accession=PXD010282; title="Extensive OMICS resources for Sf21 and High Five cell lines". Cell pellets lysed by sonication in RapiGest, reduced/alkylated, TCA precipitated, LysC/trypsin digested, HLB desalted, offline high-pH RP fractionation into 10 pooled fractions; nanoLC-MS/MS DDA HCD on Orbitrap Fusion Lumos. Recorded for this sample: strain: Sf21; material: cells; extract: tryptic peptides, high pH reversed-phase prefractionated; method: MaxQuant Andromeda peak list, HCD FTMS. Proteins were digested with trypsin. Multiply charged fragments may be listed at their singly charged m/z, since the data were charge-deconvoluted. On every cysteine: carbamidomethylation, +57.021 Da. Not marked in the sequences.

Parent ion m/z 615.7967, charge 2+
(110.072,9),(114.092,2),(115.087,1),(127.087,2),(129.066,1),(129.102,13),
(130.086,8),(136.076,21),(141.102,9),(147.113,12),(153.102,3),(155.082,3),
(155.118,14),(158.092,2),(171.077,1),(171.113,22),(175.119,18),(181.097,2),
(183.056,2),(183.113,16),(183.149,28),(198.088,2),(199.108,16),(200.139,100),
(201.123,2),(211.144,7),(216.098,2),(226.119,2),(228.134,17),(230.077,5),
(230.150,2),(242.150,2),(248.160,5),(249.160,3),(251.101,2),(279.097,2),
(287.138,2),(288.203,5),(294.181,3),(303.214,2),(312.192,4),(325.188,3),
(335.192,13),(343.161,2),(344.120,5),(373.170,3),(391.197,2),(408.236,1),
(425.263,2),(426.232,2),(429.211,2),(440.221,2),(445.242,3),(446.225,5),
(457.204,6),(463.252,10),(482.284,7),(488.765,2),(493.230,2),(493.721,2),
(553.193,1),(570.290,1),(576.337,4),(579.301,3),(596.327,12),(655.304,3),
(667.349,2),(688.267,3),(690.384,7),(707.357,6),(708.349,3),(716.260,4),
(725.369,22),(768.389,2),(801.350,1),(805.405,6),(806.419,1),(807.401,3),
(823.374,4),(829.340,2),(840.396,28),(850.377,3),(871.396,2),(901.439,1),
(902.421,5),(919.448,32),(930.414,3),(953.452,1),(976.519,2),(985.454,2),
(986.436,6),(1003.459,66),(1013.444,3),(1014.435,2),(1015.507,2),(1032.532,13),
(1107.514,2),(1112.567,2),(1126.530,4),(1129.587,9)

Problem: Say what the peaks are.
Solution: y1 (175.119), y2 (288.203), y3 (425.263), y4 (482.284), y5 (596.327), y6 (725.369), y7 (840.396), y8 (1003.459), b2 (228.134), b3 (391.197), y1-NH3 (158.092), y3-NH3 (408.236), y5-NH3 (579.301), y6-H2O (707.357), y6-NH3 (708.349), y7-NH3 (823.374), y8-H2O (985.454), y8-NH3 (986.436), y8-H2O++ (493.230), y8-NH3++ (493.721), a2 (200.139), int YD-CO (251.101), int YD (279.097), imm. H (110.072), imm. Y (136.076)

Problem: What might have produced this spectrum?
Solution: {"NIYDENGHIR": "high"}

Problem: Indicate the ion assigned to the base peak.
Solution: What appears at m/z 200.139 is a2, namely the first 2 residues (NI), charge 1+, minus CO.

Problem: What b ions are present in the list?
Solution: b2 and b3.

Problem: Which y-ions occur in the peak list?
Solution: y1, y2, y3, y4, y5, y6, y7 and y8.

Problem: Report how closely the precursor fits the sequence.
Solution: The calculated m/z comes out at 615.7967, for an error of 0.0 ppm.